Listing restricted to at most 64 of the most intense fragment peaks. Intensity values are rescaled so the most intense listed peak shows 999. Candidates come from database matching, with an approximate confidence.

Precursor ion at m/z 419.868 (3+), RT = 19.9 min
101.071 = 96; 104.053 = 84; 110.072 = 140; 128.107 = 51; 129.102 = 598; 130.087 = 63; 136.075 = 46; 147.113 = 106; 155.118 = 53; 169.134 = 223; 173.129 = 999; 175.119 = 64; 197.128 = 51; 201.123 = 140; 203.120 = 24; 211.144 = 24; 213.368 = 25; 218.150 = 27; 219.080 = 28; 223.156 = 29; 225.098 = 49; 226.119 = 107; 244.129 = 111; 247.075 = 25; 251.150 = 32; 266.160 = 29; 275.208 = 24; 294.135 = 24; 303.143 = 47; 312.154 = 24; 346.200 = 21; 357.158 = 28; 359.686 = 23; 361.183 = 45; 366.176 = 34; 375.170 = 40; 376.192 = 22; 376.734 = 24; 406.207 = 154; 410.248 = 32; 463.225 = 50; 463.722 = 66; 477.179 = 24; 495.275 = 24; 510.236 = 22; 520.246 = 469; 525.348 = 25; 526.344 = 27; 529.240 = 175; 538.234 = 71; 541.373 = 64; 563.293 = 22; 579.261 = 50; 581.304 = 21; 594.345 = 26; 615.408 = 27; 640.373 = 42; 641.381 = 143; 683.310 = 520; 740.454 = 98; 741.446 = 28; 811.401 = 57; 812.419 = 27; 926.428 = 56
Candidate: TVMDKYGSSNR
Confidence: 0.99
Could also be: nothing close
Molecular formula: C51H84N16O19S | Theoretical neutral mass: 1256.5819 Da | Intensity explained: 54% | Neutral mass: 1256.582 Da
Peak labels: a2 at 173.129; y6 at 683.310; y5 at 520.246; y9(2+) at 529.240; y7(2+) at 406.207; b2 at 201.123; int DK at 244.129; imm. M at 104.053; int MDKY at 538.234; y8(2+) at 463.722; y1 at 175.119; y7 at 811.401; y8 at 926.428; y4 at 463.225; imm. Y at 136.075; int MDK at 375.170; int MD-CO at 219.080; int MD at 247.075; y3 at 376.192

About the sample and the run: Derived from Maribacter sp. MAR_2009_72. Sample conditions: strain: MAR_2009_72 (DSM 29384); material: cells; medium: HaHa_100V with 0.3 g/L casamino acids; treatment: galactose; dose: 2 g/L; time: harvest at OD600 0.25. Enzyme used for proteolysis: trypsin. Setup: Q Exactive HF, HCD.